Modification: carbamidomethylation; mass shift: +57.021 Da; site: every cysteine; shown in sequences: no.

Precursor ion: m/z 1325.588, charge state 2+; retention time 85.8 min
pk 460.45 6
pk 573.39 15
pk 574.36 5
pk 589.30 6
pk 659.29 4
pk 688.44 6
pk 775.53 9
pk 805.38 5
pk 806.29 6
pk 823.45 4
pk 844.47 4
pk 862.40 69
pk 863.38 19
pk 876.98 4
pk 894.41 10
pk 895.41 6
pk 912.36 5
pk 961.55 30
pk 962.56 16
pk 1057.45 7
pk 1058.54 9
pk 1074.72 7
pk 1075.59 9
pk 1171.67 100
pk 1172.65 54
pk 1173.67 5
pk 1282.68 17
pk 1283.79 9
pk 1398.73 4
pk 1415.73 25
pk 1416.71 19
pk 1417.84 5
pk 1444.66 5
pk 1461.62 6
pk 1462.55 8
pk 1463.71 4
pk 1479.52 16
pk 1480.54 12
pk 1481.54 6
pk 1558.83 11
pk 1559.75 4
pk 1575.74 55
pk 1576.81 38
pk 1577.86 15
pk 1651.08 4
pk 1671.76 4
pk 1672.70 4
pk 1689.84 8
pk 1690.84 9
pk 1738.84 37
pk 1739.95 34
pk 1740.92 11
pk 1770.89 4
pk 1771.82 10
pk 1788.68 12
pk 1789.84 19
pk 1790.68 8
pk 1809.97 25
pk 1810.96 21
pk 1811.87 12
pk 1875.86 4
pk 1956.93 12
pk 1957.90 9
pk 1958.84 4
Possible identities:
#1 EYANESFAYCDEPIVSSDIIGDR: 99%
Molecular formula: C114H168N28O43S | Theoretical neutral mass: 2649.1541 Da | Backbone bonds with an ion: 12 of 22 | From protein: Glyceraldehyde-3-phosphate dehydrogenase (gap, Q602B4) | Position in protein: 267-289 | Precursor neutral mass: 2649.161 Da | Order not fixed by the main ion series: E1-S6, D11-E12, I19-R23
Matched peaks: 573.39: y5, 574.36: y5 isotope, 589.30: b5-H2O, 688.44: y6, 775.53: y7, 823.45: b7-H2O, 844.47: y8-H2O, 862.40: y8, 863.38: y8 isotope, 894.41: b8-H2O, 912.36: b8, 961.55: y9, 962.56: y9 isotope, 1057.45: b9-H2O, 1058.54: b9-NH3, 1074.72: y10, 1075.59: b9, 1171.67: y11, 1172.65: y11 isotope, 1282.68: y12-H2O, 1283.79: y12-H2O isotope, 1398.73: y13-NH3, 1415.73: y13, 1416.71: y13 isotope, 1461.62: b12-H2O, 1462.55: b12-NH3, 1463.71: b12-NH3 isotope, 1479.52: b12, 1480.54: b12 isotope, 1558.83: y14-NH3, 1559.75: y14-NH3 isotope, 1575.74: y14, 1576.81: y14 isotope, 1671.76: b14-H2O, 1689.84: b14, 1690.84: b14 isotope, 1738.84: y15, 1739.95: y15 isotope, 1770.89: b15-H2O, 1771.82: b15-NH3, 1788.68: b15, 1809.97: y16, 1810.96: y16 isotope, 1875.86: b16, 1956.93: y17, 1957.90: y17 isotope

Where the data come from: Organisms in this study: Mesomycoplasma hyopneumoniae 232 and Mycoplasma feriruminatoris. Experimental condition: strain: 232; material: cells; medium: Hayflick medium without glucose with 0.5% sodium pyruvate; time: 48 h growth. Enzymatic digestion was performed using trypsin. Spectra were recorded on LTQ Orbitrap Velos using CID fragmentation. Low-resolution MS/MS; allow 0.5 m/z on fragment masses.